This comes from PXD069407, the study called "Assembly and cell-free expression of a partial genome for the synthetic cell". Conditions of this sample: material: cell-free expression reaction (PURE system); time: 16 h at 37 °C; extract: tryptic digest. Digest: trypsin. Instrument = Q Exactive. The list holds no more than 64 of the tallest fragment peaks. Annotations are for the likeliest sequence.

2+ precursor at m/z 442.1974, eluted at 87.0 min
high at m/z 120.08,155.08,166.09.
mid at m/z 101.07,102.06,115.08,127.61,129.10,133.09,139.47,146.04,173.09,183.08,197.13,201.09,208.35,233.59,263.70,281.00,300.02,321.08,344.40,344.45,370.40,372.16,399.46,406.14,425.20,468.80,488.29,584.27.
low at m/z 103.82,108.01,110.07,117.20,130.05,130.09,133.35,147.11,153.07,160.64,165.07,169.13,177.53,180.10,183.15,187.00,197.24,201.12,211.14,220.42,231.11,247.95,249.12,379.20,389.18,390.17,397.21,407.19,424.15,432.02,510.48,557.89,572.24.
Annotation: [(166.09, "y1"), (201.09, "b2"), (424.15, "y3-NH3"), (183.08, "b2-H2O"), (425.20, "b4-H2O"), (572.24, "b5-H2O"), (102.06, "a1"), (173.09, "a2"), (372.16, "int(ELM[Oxidation]-H2O)"), (389.18, "int(LM[Oxidation]Q)"), (390.17, "int(ELM[Oxidation])"), (101.07, "immonium Q"), (120.08, "immonium F")]
Suggested sequence: EAELM[Oxidation]QF
ID confidence: fairly high, 85%
Chemical formula: C38H58N8O14S
Calculated monoisotopic mass: 882.3793 Da
Bonds covered: 2 of 6
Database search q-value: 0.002
Measured neutral mass: 882.380 Da
Residues the ladder does not order: E1-A2, E3-Q6